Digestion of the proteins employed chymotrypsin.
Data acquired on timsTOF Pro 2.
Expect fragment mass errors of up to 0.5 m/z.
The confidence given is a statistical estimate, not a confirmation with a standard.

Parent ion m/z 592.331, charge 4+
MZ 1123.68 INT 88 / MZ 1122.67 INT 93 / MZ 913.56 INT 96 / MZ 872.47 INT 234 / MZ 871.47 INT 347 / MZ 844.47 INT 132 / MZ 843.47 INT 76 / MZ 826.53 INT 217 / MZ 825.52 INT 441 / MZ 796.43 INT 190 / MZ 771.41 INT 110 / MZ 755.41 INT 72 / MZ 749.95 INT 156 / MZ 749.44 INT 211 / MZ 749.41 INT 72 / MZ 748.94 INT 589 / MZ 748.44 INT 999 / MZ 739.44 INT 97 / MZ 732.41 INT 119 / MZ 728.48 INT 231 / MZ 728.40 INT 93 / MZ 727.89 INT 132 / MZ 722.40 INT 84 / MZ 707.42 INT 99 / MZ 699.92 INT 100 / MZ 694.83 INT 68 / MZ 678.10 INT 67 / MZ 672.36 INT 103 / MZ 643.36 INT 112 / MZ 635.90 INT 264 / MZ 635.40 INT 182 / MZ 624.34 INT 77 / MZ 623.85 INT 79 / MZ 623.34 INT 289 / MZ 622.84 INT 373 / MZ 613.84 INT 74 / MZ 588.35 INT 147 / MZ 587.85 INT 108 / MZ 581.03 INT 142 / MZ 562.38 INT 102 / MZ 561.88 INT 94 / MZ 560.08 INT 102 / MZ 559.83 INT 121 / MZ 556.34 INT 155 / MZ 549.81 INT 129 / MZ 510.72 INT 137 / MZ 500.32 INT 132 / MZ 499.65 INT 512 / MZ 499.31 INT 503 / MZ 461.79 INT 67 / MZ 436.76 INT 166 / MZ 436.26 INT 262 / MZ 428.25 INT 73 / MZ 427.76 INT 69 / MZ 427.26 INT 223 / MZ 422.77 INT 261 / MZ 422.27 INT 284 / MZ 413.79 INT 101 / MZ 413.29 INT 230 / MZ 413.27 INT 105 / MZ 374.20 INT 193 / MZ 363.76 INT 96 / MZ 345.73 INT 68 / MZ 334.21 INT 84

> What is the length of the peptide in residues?
Residues: 21.

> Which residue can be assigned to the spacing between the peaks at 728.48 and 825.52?
They sit 97.04 apart, and that matches proline (P) (residue mass 97.05).

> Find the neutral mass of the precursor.
Subtract 1.00728 from the m/z and multiply the result by 4: 2365.295 Da.

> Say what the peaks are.
y_6 728.48
y_7 825.52
y_7++ 413.29
y_10 1122.67
y_10++ 561.88
y_11++ 635.40
y_12++ 699.92
y_13++ 748.44
y_13+++ 499.65
b_5 556.34
b_8 871.47
b_8++ 436.26
b_11++ 622.84
b_13++ 727.89
b_14++ 771.41
b_7-NH3 755.41
b_11-H2O++ 613.84
a_8 843.47
precursor-H2O++++ 587.85
y_7 13C 826.53
b_8 13C 872.47

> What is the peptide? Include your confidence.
{"SPRSKESVPEFPLSPPKKKDL": 0.99}

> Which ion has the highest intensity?
Ion: y_13++. m/z: 748.44. Corresponds to the last 13 residues (PEFPLSPPKKKDL), charge 2+.

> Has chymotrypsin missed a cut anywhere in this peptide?
n = 1; after L13.